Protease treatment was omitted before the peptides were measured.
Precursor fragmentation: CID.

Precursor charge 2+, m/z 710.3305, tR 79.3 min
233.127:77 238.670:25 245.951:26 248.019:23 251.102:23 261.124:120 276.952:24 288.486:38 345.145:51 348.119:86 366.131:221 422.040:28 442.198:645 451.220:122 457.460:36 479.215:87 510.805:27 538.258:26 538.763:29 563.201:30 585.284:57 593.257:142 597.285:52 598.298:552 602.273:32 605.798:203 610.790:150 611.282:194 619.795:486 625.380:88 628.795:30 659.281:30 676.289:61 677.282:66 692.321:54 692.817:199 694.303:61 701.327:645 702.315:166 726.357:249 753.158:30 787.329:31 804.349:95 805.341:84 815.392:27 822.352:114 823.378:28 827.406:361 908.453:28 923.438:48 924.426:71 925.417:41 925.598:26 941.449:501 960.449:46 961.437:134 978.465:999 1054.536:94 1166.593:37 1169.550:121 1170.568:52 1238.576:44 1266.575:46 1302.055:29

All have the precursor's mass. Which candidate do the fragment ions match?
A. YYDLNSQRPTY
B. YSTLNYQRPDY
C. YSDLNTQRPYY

Answer C: YSDLNTQRPYY. Totals of matched b and y ions: 3 for A, 6 for B and 19 for C.

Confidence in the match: 0.99
Ions assigned:
mz,ion
233.13,int(PY-CO)
251.10,b2
261.12,int(PY)
345.15,y2
348.12,b3-H2O
366.13,b3
442.20,y3
451.22,a4
479.22,b4
538.26,b9^2
538.76,b9^2 isotope
585.28,y9^2
593.26,b5
598.30,y4
610.79,b10-H2O^2
611.28,b10-NH3^2
619.80,b10^2
628.80,y10^2
676.29,b6-H2O
677.28,b6-NH3
694.30,b6
701.33,precursor-H2O^2
726.36,y5
804.35,b7-H2O
805.34,b7-NH3
827.41,y6
923.44,y7-H2O
924.43,y7-NH3
941.45,y7
960.45,b8-H2O
961.44,b8-NH3
978.47,b8
1054.54,y8
1169.55,y9
1238.58,b10